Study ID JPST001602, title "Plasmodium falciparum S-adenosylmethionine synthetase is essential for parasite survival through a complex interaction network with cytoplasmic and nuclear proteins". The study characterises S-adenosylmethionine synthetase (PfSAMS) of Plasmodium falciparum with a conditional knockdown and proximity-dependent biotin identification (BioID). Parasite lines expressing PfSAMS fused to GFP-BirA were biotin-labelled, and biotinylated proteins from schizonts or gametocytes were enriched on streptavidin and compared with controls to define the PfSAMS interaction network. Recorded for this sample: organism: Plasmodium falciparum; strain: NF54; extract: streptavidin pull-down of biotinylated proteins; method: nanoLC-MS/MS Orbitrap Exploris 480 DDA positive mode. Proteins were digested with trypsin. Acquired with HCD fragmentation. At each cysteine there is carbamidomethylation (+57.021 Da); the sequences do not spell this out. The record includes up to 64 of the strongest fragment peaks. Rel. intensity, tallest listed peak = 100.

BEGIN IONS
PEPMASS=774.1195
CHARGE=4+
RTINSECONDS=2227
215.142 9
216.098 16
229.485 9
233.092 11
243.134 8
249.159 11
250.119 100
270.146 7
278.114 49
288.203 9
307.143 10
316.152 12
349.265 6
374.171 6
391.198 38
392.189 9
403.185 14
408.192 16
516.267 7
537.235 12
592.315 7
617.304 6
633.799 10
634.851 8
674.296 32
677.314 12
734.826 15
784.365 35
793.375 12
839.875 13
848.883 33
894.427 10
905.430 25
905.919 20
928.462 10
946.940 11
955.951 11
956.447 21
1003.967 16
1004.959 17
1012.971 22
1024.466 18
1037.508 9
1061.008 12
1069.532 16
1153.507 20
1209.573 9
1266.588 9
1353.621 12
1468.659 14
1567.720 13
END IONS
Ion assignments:
307.14	y2+ +CK
408.19	y3+ +T
537.24	y4+ +E
674.30	y5+ +H
1024.47	y8+ +NHV
1153.51	y9+ +E
1266.59	y10+ +L
633.80	y10++
1353.62	y11+ +S
677.31	y11++
1468.66	y12+ +D
734.83	y12++
1567.72	y13+ +V
784.37	y13++
848.88	y14++ +E
905.43	y15++ +L
955.95	y16++ +T
1012.97	y17++ +N
278.11	b2+ +NY
391.20	b3+ +I
793.38	b7+
956.45	b8+ +Y
1069.53	b9+ +L
839.88	y14-H2O++
946.94	y16-H2O++
1003.97	y17-H2O++
1061.01	y18-NH3++
374.17	b3-NH3+
250.12	a2+
216.10	int. NT
243.13	int. LE
316.15	int. SLD
403.19	int. SSLD
Proposed peptide: NYISSLDYLNTLEVDSLENHVHETCK
Match probability: 0.99
Could also be: none
Molecular formula: C133H205N35O48S
Precursor error: +3.0 ppm
Intensity explained: 79%
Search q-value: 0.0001
Measured neutral mass: 3092.449 Da
Stretches of unproven order: N1-Y2, S4-D7, N19-V21, C25-K26